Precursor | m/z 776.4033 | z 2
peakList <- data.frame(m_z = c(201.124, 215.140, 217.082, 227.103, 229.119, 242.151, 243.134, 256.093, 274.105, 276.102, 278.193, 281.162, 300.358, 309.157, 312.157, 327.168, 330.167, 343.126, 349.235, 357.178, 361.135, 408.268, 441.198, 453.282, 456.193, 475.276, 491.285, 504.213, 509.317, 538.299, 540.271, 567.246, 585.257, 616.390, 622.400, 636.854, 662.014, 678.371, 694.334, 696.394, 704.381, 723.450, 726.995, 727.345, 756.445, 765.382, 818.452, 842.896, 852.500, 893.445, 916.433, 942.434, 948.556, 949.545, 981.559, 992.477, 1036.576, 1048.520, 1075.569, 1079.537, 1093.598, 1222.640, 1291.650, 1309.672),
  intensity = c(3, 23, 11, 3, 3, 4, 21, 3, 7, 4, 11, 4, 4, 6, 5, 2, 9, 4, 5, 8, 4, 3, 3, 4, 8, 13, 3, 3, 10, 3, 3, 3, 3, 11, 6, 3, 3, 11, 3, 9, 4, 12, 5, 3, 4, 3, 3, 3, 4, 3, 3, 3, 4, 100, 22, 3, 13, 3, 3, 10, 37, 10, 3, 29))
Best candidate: LESEGSPETLTNLR(+6)
Probability correct: 99%
Not ruled out: none close
Modifications: a heavy SILAC label on R14
Monoisotopic mass: 1550.7883 Da
Mass error: +2.4 ppm
Bonds covered: 9 of 13
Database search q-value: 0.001
Stretches of unproven order: L1-E2, P7-E8, N12-R14
Ion assignments: y8 949.545, y10 1093.598, y12 1309.672, a2 215.140, b2 243.134, y9 1036.576, y8²⁺ 475.276, y6 723.450, int ES 217.082, y4 509.317, y11 1222.640, b3 330.167, int SEG 274.105, y5 622.400, b3-H2O 312.157, int SEGS 361.135, b4-H2O 441.198, int SEG-H2O 256.093, y10-H2O²⁺ 538.299, int PE 227.103, b6-H2O 585.257, y3 408.268

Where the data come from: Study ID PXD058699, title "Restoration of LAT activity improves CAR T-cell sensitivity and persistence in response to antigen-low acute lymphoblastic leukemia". Derived from Homo sapiens. Recorded for this sample: strain: Jurkat (CD22BBz CAR clone) co-incubated with NALM6; material: cells; time: 15 min co-incubation; extract: phosphopeptides (TiO2 and Fe-NTA enrichment); fraction: high pH fraction 6. Digestion protease: trypsin. MS2 spectra: HCD, acquired on Q Exactive HF-X.